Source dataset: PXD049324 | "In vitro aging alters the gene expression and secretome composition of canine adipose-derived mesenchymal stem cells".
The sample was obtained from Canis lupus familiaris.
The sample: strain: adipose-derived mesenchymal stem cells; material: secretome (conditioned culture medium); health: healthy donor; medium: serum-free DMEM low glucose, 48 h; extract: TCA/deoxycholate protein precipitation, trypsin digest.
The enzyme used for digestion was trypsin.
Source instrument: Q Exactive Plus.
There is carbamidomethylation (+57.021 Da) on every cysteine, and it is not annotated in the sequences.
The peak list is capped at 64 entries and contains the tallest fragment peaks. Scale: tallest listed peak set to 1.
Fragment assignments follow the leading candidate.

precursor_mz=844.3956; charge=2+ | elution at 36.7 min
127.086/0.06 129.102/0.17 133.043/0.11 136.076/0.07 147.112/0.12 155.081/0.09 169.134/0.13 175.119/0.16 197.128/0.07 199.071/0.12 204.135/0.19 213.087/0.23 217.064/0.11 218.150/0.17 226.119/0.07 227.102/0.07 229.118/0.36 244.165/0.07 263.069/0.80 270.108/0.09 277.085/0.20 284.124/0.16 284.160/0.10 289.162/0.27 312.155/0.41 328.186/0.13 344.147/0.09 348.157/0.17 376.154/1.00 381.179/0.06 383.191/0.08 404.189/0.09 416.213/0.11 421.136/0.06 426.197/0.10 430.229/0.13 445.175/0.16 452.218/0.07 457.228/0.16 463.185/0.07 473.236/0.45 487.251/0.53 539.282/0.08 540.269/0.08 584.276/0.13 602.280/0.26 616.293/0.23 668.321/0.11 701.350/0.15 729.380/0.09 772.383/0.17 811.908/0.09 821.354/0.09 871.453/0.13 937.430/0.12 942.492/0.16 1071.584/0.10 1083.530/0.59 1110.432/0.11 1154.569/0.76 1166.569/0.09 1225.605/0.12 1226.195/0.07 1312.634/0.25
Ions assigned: 147.112 (y1), 218.150 (y2), 430.229 (y4), 487.251 (y5), 616.293 (y6), 729.380 (y7), 942.492 (y9), 1154.569 (y11), 1225.605 (y12), 1312.634 (y13), 263.069 (b2), 376.154 (b3), 463.185 (b4), 129.102 (y1-H2O), 199.071 (b2-CH4SO), 312.155 (b3-CH4SO), 445.175 (b4-H2O), 348.157 (a3), 127.086 (int(GP-CO)), 155.081 (int(GP)), 213.087 (int(PD)), 229.118 (int(DI)), 270.108 (int(GPD)), 284.124 (int(APD)), 383.191 (int(APDV)), 426.197 (int(PDVN)), 539.282 (int(PDVNI)), 668.321 (int(PDVNIE))
Best candidate: M[Oxidation]DISAPDVNIEGPDAK
Posterior probability: 99%
Mods: oxidation on M1
Calculated monoisotopic mass: 1686.7771 Da
Cleavages seen: 11 of 15
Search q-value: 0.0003
Protein match: AHNAK nucleoprotein (AHNAK, A0A8C0MJ24)
Location: 5059-5074
Order taken from the database: M1-D2, P6-D7, V8-N9, P13-D14